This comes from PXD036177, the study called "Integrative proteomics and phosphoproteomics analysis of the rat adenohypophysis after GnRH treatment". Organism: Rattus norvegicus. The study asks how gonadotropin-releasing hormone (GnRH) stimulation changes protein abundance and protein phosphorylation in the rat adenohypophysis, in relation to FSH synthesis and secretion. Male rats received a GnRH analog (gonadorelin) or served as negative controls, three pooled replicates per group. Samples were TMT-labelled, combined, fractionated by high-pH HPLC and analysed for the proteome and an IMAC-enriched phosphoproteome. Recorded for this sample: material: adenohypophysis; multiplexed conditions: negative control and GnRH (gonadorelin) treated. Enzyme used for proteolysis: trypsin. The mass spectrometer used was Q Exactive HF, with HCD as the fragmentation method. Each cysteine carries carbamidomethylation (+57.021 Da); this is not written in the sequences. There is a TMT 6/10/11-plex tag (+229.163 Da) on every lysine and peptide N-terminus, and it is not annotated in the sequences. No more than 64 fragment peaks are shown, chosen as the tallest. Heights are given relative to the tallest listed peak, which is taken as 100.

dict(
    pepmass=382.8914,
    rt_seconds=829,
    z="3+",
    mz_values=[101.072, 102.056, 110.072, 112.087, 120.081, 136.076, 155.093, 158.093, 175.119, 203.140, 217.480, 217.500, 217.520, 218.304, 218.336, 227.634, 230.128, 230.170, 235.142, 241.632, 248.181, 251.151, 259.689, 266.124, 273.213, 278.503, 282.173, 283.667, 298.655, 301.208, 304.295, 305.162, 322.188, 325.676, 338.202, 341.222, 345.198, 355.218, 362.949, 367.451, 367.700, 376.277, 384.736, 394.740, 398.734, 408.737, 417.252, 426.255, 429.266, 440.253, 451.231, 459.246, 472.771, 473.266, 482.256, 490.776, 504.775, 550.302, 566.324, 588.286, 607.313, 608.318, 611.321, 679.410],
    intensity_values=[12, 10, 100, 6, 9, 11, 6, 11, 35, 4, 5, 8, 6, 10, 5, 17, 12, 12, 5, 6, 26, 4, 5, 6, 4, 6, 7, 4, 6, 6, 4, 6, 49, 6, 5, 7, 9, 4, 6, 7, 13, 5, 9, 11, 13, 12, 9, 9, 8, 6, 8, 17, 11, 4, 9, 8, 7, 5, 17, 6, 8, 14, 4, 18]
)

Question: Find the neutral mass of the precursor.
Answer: 1145.652 Da, the result of (m/z minus 1.00728) times 3.

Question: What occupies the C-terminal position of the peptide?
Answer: That is alanine (A).

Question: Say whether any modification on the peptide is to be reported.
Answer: None to report.

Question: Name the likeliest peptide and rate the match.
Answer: AQHLHQLA
How sure: high, 98%

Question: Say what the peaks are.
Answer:
m/z 101.072: Imm-Q
m/z 110.072: Imm-H
m/z 203.140: y2
m/z 230.170: intact tag
m/z 273.213: a1
m/z 283.667: b3(2+)
m/z 301.208: b1
m/z 408.737: b5(2+)
m/z 429.266: b2
m/z 451.231: y4-NH3
m/z 472.771: b6(2+)
m/z 566.324: b3
m/z 679.410: b4